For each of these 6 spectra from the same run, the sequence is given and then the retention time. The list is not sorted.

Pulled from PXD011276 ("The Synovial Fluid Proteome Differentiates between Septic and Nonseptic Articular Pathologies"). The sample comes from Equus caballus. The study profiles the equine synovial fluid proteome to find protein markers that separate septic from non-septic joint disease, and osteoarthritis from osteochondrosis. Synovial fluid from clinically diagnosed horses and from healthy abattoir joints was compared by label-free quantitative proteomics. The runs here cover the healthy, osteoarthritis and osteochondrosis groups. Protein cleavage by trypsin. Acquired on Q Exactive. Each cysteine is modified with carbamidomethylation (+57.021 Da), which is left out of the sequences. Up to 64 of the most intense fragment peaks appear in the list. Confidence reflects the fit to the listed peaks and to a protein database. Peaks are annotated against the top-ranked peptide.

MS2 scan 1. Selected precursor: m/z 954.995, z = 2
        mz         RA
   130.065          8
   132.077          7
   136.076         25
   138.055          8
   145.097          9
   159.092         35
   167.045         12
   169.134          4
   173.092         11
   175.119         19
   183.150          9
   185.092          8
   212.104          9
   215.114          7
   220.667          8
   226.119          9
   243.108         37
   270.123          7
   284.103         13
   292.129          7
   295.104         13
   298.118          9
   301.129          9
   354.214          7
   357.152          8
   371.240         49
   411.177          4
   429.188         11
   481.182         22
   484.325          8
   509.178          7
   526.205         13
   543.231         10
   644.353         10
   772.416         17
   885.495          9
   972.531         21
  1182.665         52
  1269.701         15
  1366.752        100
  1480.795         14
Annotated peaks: y(1) +R = 175.119; y(3) +PV = 371.240; y(4) +I = 484.325; y(5) +C = 644.353; y(6) +Q = 772.416; y(7) +I = 885.495; y(8) +S = 972.531; y(10) +PL = 1182.665; y(11) +S = 1269.701; y(12) +P = 1366.752; y(13) +N = 1480.795; b(3) +GGQ = 243.108; b(4) +W = 429.188; b(5) +N = 543.231; y(3)-NH3 = 354.214; b(4)-H2O = 411.177; b(5)-NH3 = 526.205; a(3) = 215.114; PS internal = 185.092; NP internal = 212.104; WN internal = 301.129; imm W = 159.092
Candidates, best first:
#1 GGQWNPSPLSIQCIPVR (near certain, 99%)
RT (min): 52.4

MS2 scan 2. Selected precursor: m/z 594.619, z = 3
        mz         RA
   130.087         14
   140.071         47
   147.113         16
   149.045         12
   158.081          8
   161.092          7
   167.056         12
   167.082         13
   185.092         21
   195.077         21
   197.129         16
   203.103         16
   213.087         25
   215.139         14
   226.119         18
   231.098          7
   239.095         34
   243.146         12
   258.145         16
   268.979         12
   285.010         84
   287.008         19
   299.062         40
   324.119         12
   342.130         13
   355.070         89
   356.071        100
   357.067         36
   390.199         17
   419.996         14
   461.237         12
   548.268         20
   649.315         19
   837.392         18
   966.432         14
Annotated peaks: y(1) +K = 147.113; y(3) +NE = 390.199; y(4) +A = 461.237; y(5) +S = 548.268; y(6) +T = 649.315; y(8) +TS = 837.392; y(9) +E = 966.432; b(2) +ET = 231.098; y(1)-NH3 = 130.087; y(2)-H2O = 258.145; b(2)-H2O = 213.087; b(3)-H2O = 342.130; a(2) = 203.103
Candidates, best first:
#1 ETEITNKETSTSANEK (near certain, 99%)
RT (min): 15.7

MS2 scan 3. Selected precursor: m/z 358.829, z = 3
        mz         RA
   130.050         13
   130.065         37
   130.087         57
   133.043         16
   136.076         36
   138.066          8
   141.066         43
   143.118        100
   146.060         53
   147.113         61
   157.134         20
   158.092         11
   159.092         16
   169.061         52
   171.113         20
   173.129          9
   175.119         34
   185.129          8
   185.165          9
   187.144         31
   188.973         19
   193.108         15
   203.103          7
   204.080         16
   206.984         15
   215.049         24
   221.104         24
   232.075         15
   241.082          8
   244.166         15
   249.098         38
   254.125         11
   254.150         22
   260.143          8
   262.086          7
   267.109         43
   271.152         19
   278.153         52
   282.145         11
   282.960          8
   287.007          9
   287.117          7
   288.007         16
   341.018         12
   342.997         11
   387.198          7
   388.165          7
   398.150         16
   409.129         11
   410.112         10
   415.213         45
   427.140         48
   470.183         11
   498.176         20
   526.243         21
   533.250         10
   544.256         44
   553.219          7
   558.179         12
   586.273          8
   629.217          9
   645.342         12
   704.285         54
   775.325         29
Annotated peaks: y(1) +K = 147.113; y(2) +M = 278.153; y(3) +H = 415.213; y(4) +E = 544.256; y(5) +C = 704.285; y(6) +A = 775.325; y(6)++ = 388.165; y(1)-NH3 = 130.087; y(2)-H2O = 260.143; y(4)-H2O = 526.243; b(2)-H2O = 169.061; b(3)-H2O = 282.145; EHM internal = 398.150; CEH-H2O internal = 409.129; CEH internal = 427.140; ACEH internal = 498.176; CEHM internal = 558.179; imm C(cam) = 133.043
Candidates, best first:
#1 EGLACEHMK (near certain, 99%)
RT (min): 17.6

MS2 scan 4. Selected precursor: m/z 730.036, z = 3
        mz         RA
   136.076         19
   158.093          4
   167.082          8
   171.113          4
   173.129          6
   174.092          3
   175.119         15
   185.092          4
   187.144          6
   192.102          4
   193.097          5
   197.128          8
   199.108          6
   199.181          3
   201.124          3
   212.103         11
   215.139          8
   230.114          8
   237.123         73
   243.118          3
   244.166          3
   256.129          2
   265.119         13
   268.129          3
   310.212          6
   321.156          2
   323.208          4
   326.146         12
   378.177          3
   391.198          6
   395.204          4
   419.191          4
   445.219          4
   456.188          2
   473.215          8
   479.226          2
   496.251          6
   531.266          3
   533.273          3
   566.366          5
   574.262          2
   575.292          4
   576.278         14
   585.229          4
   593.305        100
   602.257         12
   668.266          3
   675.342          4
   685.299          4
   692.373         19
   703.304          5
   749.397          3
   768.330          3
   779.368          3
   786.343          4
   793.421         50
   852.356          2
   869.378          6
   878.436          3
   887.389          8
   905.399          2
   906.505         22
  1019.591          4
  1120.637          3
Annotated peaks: y(1) +R = 175.119; y(3) +GY = 395.204; y(4) +T = 496.251; y(5) +P = 593.305; y(6) +V = 692.373; y(7) +T = 793.421; y(8) +I = 906.505; y(9) +L = 1019.591; y(10) +T = 1120.637; b(2) +TY = 265.119; y(1)-NH3 = 158.093; y(2)-NH3 = 321.156; y(3)-NH3 = 378.177; y(4)-NH3 = 479.226; y(5)-H2O = 575.292; y(5)-NH3 = 576.278; y(6)-NH3 = 675.342; a(2) = 237.123; PT-CO internal = 171.113; TV-CO internal = 173.129; TL-CO internal = 187.144; VP internal = 197.128; PT internal = 199.108; TV internal = 201.124; PN internal = 212.103; TL internal = 215.139; PTG internal = 256.129; PNN internal = 326.146; PTGY internal = 419.191; PNNF internal = 473.215; PNNFE internal = 602.257; PNNFET internal = 703.304; imm Y = 136.076
Candidates, best first:
#1 TYPNNFETTTLITVPTGYR (near certain, 99%)
RT (min): 53.7

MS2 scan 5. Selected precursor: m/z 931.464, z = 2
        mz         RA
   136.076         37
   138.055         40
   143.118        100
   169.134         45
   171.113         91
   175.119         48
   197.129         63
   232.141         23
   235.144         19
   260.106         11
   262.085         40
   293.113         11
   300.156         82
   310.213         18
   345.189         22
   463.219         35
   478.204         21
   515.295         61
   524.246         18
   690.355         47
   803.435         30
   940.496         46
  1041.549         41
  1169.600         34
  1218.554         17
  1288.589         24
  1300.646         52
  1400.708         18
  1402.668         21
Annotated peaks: y(1) +R = 175.119; y(7) = 690.355; y(8) +L = 803.435; y(9) +H = 940.496; y(10) +T = 1041.549; y(11) +Q = 1169.600; y(12) +M = 1300.646; b(2) +GL = 171.113; b(3) +E = 300.156; b(4) +Y = 463.219; a(2) = 143.118; MQ internal = 260.106; EY internal = 293.113; imm Y = 136.076
Candidates, best first:
#1 GLEYVMQTHLTQAAGSR (near certain, 99%)
RT (min): 38.8

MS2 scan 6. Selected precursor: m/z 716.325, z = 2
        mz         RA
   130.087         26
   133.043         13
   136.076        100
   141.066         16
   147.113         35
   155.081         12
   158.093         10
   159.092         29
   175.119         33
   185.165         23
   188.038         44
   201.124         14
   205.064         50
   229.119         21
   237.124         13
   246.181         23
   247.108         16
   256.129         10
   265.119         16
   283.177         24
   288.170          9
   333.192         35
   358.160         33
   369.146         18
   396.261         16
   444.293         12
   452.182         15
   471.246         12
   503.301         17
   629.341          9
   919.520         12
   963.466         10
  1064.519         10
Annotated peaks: y(1) +K = 147.113; y(2) +W = 333.192; y(4) +GI = 503.301; y(8) = 963.466; y(9) +T = 1064.519; b(2) +GM(+15.99) = 205.064; y(1)-NH3 = 130.087; b(2)-CH4SO = 141.066; YT-CO internal = 237.124; YT-H2O internal = 247.108; YT internal = 265.119; imm C(cam) = 133.043; imm Y = 136.076; imm W = 159.092
Candidates, best first:
#1 GM(+15.99)YTCTAQGIWK (near certain, 99%)
RT (min): 36.1